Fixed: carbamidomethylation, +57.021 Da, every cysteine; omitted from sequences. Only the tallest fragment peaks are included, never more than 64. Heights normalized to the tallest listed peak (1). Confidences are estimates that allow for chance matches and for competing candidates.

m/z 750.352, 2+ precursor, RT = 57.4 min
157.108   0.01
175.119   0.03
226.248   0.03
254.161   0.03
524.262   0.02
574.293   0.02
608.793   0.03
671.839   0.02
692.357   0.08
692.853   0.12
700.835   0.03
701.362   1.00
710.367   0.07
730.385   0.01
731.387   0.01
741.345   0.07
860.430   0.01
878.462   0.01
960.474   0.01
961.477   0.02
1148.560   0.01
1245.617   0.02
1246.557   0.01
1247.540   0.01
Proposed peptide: RPFLHTGS(ph)WYR
Confidence in the match: 35%
Not ruled out: RPFIHTGS(ph)WYR, probability 35%; RPFLHT(ph)GSWYR, probability 15%
Precursor neutral mass: 1498.689 Da
Fragment annotation, taking the likeliest candidate:
157.108   0.01 (y1-H2O)
175.119   0.03 (y1)
226.248   0.03 (n/a)
254.161   0.03 (b2)
524.262   0.02 (y3)
574.293   0.02 (n/a)
608.793   0.03 (n/a)
671.839   0.02 (n/a)
692.357   0.08 (n/a)
692.853   0.12 (n/a)
700.835   0.03 (n/a)
701.362   1.00 (precursor-H3PO4++)
710.367   0.07 (n/a)
730.385   0.01 (n/a)
731.387   0.01 (n/a)
741.345   0.07 (precursor-H2O++)
860.430   0.01 (n/a)
878.462   0.01 (b8-H3PO4)
960.474   0.01 (n/a)
961.477   0.02 (n/a)
1148.560   0.01 (y9-H3PO4)
1245.617   0.02 (y10-H3PO4)
1246.557   0.01 (y9)
1247.540   0.01 (n/a)

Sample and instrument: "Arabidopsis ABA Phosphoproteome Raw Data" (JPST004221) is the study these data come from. Sample organism: Arabidopsis thaliana. Sample details: strain: Col-0; genotype: wild type; material: root; treatment: abscisic acid (ABA); dose: 50 µM; time: 0 min; extract: phosphopeptide enrichment (HAMMOC). Digestion: trypsin. Peptides were fragmented with HCD and the spectra were recorded on Q Exactive.